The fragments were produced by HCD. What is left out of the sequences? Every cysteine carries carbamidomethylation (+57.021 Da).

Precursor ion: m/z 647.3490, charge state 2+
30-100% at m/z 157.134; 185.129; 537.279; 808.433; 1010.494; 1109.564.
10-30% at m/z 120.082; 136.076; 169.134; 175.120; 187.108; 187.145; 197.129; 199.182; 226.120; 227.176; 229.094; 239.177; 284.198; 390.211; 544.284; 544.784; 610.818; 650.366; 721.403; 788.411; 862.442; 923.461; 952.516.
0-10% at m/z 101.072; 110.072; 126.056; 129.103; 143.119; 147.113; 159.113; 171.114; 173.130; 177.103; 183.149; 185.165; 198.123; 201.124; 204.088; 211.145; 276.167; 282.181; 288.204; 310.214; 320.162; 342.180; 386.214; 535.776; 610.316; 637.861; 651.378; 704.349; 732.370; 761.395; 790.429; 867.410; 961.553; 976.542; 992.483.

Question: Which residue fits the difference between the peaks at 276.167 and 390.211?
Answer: The gap is 114.044, which matches asparagine (N), residue mass 114.043.

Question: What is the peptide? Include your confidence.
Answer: ALVSDSALFNTR
Est. probability: 99%
Runners-up: none

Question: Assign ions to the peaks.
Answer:
Imm-F	120.082
a2	157.134
int VS-CO	159.113
y1	175.120
b2	185.129
int VS	187.108
y2	276.167
b3	284.198
y3	390.211
y4	537.279
y5	650.366
y6	721.403
y7-H2O	790.429
y7	808.433
y8	923.461
y9-H2O	992.483
y9	1010.494
y10	1109.564

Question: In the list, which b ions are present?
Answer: b2 and b3.

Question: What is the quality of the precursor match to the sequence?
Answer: The expected m/z is 647.3435, making the error +8.5 ppm.